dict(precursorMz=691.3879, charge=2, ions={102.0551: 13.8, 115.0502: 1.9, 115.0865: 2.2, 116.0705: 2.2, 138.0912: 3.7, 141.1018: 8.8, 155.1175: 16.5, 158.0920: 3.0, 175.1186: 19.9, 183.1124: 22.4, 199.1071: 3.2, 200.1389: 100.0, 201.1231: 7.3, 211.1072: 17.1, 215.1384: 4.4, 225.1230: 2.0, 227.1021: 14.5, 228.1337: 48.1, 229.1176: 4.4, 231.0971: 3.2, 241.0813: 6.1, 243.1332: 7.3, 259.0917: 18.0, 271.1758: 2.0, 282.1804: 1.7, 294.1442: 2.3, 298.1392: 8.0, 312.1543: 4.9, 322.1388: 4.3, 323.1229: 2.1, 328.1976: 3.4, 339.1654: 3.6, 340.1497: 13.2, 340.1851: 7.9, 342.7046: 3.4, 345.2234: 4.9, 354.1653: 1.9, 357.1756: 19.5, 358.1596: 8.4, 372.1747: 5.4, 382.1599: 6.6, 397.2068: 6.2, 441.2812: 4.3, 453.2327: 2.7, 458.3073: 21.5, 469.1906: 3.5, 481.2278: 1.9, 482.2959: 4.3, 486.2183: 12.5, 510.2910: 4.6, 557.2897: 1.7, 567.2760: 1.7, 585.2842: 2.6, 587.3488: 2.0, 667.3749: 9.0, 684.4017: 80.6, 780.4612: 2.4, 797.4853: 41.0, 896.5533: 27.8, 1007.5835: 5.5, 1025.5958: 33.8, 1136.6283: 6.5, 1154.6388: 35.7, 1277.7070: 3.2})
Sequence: NLEEVLPELGIR
Confidence: secure, 99%
Runners-up: nothing close
Modified residues: none; Chemical formula: C61H104N16O20; Precursor error: -0.0 ppm; Explained intensity: 87%; Backbone bonds with an ion: 9 of 11; Peptide ends: one end was not made by the enzyme; Residues the ladder does not order: N1-L2, G10-I11
Fragment matches: y1 = 175.1186, y3 = 345.2234, y4 = 458.3073, y5 = 587.3488, y6 = 684.4017, y6^2 = 342.7046, y7 = 797.4853, y8 = 896.5533, y9 = 1025.5958, y10 = 1154.6388, b2 = 228.1337, b3 = 357.1756, b4 = 486.2183, b5 = 585.2842, y1-NH3 = 158.0920, y2-NH3 = 271.1758, y3-NH3 = 328.1976, y4-NH3 = 441.2812, y6-NH3 = 667.3749, y7-NH3 = 780.4612, y9-H2O = 1007.5835, y10-H2O = 1136.6283, b2-NH3 = 211.1072, b3-H2O = 339.1654, b3-NH3 = 340.1497, b4-NH3 = 469.1906, b5-H2O = 567.2760, a2 = 200.1389, a5 = 557.2897, internal PE-CO = 199.1071, internal EV-CO = 201.1231, internal LE-CO = 215.1384, internal LE-H2O = 225.1230, internal PE = 227.1021, internal EV = 229.1176, internal EE-CO = 231.0971, internal EE-H2O = 241.0813, internal LE = 243.1332, internal EE = 259.0917, internal LPE = 340.1851, internal LEE-H2O = 354.1653, internal EEV = 358.1596, internal LEE = 372.1747, internal PELG = 397.2068, internal PELGI = 510.2910, Imm-E = 102.0551

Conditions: Species sampled: Rattus norvegicus. The proteins underwent trypsin digestion.